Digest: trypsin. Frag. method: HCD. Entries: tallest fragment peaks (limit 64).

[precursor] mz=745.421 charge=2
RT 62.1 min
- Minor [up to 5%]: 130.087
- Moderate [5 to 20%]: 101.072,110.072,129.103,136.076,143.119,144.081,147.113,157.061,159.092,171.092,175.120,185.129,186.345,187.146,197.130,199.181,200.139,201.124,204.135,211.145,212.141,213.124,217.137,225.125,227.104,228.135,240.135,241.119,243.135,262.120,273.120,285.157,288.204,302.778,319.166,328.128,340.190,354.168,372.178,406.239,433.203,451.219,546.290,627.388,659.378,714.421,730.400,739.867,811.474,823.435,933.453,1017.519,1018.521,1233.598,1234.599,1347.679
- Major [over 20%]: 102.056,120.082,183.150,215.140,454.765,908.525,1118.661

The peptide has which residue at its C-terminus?
Residue: arginine (R).

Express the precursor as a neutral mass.
It is 1488.827 Da, since (m/z − 1.00728) × 2 gives that value.

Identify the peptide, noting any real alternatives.
ELEPLPPSPLELR
Certainty: 0.99
Could also be: none close

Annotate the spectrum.
mz,ion
102.056,a1
175.120,y1
183.150,int. PL-28
211.145,int. PL
215.140,a2
225.125,b2-18
227.104,int. EP
243.135,b2
288.204,y2
340.190,int. LEP
354.168,b3-18
372.178,b3
406.239,y7^2
451.219,b4-18
454.765,y8^2
627.388,y5
714.421,y6
811.474,y7
908.525,y8
1118.661,y10
Probable co-eluting peptide: FNVGTDDIAIEESNAIINDGK [z=3] - y1 147.113, y2 204.135, b2 262.120, y3 319.166, y4 433.203, y5 546.290, y6 659.378